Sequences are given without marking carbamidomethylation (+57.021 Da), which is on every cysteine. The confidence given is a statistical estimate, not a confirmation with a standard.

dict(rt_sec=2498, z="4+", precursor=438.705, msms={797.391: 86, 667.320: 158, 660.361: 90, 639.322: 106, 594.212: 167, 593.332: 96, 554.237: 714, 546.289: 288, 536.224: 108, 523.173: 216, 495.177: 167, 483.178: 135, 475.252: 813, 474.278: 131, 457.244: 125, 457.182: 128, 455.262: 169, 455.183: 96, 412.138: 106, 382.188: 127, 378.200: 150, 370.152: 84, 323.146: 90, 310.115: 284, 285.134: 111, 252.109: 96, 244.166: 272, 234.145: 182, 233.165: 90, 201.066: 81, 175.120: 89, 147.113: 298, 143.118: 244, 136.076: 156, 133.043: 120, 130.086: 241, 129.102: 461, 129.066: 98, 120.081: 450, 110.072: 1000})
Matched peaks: {"110.07": "Imm-H", "475.25": "y(5)", "554.24": "b(5)", "129.10": "y(1)-H2O", "120.08": "Imm-F", "147.11": "y(1)", "546.29": "y(6)", "310.12": "internal HGD", "130.09": "y(1)-NH3", "234.15": "y(2)", "667.32": "b(6)", "378.20": "y(4)", "457.18": "internal FHGD", "382.19": "b(3)", "457.24": "y(5)-H2O", "133.04": "Imm-C(cam)", "285.13": "internal FH", "536.22": "b(5)-H2O", "639.32": "a(6)", "412.14": "internal CGGH", "252.11": "internal GGH", "323.15": "internal GGHA", "797.39": "y(9)"}
Sequence: PFHGDIQCGGHAPGSSK - 99%
PTMs: only the fixed ones; Formula: C74H110N24O24S; Share of listed intensity explained: 72%; Precursor neutral mass: 1750.791 Da

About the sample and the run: The sample originates from Homo sapiens. Peptides were generated by digestion with trypsin. Tandem mass spectra were obtained by HCD.